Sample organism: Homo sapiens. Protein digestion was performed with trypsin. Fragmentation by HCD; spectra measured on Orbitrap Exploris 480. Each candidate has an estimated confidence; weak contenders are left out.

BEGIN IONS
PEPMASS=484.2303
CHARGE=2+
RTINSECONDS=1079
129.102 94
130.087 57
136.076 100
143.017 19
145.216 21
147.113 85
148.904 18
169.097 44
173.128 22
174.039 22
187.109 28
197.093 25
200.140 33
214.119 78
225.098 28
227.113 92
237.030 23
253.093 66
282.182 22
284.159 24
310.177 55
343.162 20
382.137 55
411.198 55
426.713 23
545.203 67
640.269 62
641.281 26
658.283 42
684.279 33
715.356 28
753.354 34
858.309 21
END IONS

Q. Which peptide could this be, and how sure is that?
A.
  DHEYLYK, 99%

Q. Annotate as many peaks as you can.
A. y1-H2O 129.10, y1-NH3 130.09, imm Y 136.08, y1 147.11, a2 225.10, b2 253.09, y2 310.18, b3 382.14, y6^2 426.71, b4 545.20, b5-H2O 640.27, b5 658.28

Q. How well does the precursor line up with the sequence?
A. Theory gives m/z 484.2296; the error is then +1.4 ppm.

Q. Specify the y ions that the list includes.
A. y1, y2 and y6.

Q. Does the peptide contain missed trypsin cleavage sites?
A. No missed cleavages.

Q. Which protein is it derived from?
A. Dipeptidyl peptidase 4 (DPP4, P27487), residues 65 to 71.